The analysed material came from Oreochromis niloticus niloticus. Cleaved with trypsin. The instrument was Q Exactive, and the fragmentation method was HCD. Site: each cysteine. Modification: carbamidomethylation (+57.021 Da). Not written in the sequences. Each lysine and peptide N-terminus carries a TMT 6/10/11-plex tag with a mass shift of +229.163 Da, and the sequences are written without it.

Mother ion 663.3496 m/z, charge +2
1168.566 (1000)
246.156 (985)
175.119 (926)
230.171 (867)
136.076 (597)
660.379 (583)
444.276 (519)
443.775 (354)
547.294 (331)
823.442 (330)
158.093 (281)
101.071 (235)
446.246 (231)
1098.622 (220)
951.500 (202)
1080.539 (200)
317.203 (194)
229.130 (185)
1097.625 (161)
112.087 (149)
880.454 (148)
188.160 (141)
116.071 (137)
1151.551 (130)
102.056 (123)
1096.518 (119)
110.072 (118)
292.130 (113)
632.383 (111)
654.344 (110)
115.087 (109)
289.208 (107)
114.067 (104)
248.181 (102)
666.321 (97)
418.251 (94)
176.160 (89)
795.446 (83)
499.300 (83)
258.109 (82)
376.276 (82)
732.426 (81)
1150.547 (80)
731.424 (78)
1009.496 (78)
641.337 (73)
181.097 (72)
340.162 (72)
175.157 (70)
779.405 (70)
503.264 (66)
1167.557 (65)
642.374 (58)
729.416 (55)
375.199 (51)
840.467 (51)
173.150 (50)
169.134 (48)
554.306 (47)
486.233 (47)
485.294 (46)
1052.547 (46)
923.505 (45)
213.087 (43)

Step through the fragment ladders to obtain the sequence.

Taking the precursor at m/z 663.3496 with its charge of 2+, we get a neutral mass of 1324.685 Da.

y fragments, read from the C-terminus, starting with one water and one proton (19.018):
y1 175.119: +156.101 = R
y2 246.156: +71.037 = A
y3 375.199: +129.043 = E
y5 666.321: +291.122 = a mass that would fit Q + Y
y6 779.405: +113.084 = L/I
y7 880.454: +101.049 = T
y8 1009.496: +129.042 = E
From: last y ion; to: whole peptide (MH+); difference: 316.20 = S with the terminal +229.16

From a start of one proton (1.007), the b ions read from the N-terminal end:
b1 317.203: +316.196 = S with the terminal +229.16
b2 446.246: +129.043 = E
b3 547.294: +101.048 = T
b4 660.379: +113.085 = L/I
b5 823.442: +163.063 = Y
b6 951.500: +128.058 = Q
b7 1080.539: +129.039 = E
Delta mass, final b ion to full peptide (MH+ minus water): 227.14 = a mass that would fit A + R, or L/I + N, or Q + V

Peptide match SETLYQEAR; calc. mass 1324.683 Da. Telling L from I takes more than these masses.

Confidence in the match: 99%
Annotation: 246.156 y2 | 175.119 y1 | 230.171 cleaved tag | 136.076 immonium Y | 660.379 b4 | 547.294 b3 | 823.442 b5 | 158.093 y1-NH3 | 101.071 immonium Q | 446.246 b2 | 951.500 b6 | 1080.539 b7 | 317.203 b1 | 229.130 y2-NH3 | 112.087 immonium R-NH3 | 880.454 y7 | 102.056 immonium E | 292.130 int YQ | 632.383 a4 | 654.344 precursor-H2O++ | 289.208 a1 | 666.321 y5 | 418.251 a2 | 795.446 a5 | 258.109 int QE | 1009.496 y8 | 779.405 y6 | 642.374 b4-H2O | 375.199 y3 | 486.233 y4-NH3 | 1052.547 a7 | 923.505 a6